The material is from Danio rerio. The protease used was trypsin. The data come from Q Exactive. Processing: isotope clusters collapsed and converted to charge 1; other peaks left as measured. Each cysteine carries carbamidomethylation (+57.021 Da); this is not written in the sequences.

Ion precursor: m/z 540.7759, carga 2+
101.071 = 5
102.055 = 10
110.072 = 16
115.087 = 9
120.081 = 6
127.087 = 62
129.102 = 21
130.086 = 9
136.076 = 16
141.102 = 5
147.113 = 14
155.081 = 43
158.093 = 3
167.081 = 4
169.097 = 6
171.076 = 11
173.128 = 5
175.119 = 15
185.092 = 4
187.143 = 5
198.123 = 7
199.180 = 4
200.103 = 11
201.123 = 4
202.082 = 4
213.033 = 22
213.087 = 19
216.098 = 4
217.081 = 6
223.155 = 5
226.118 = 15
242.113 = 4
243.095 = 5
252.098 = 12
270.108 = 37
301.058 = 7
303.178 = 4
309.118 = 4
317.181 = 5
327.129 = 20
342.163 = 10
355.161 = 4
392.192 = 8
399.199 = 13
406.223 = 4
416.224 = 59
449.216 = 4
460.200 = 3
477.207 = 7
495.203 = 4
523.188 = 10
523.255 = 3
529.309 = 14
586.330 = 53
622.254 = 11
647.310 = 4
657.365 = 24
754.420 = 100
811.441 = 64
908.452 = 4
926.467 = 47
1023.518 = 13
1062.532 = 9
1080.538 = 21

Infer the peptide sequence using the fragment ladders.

The precursor m/z of 540.7759 at charge 2+ translates to a neutral mass of 1079.537 Da.

y-ion ladder, read starting at the C-terminus, from H2O plus a proton (19.018):
y1 175.119: +156.101 = R
y? 303.178: +128.059 = a gap that may be Q, or A + G (this step gives no order)
y? 416.224: +113.046 = P(+15.99)
y? 529.309: +113.085 = L/I
y? 586.330: +57.021 = G
y? 657.365: +71.035 = A
y? 754.420: +97.055 = P
y? 811.441: +57.021 = G
y? 926.467: +115.026 = D
y? 1023.518: +97.051 = P
MH+ - last y ion: 57.03 = G

The b series is read from the N-terminus and starts from a proton (1.007):
b2 155.081: +154.074 = a gap that may be G + P (this step gives no order)
b3 270.108: +115.027 = D
b4 327.129: +57.021 = G

From these steps alone: GPDGPAGLP(ox){128.059}R. Read L as L or I.

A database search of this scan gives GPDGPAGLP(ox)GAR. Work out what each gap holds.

The gap of 128.059 is GA, calculated 128.059.
The peptide's calculated mass is 1079.536 Da.

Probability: 0.90
Identified fragments:
127.087	a2
141.102	int. PA-CO
155.081	b2
158.093	y1-NH3
169.097	int. PA
171.076	int. P(ox)G
175.119	y1
185.092	int. PD-CO
213.087	int. PD
226.118	int. GPA
242.113	a3
252.098	b3-H2O
270.108	b3
303.178	y3
309.118	b4-H2O
327.129	b4
399.199	y4-NH3
406.223	y9^2
416.224	y4
477.207	b6-H2O
529.309	y5
586.330	y6
647.310	b8-H2O
657.365	y7
754.420	y8
811.441	y9
908.452	y10-H2O
926.467	y10
1023.518	y11
1080.538	precursor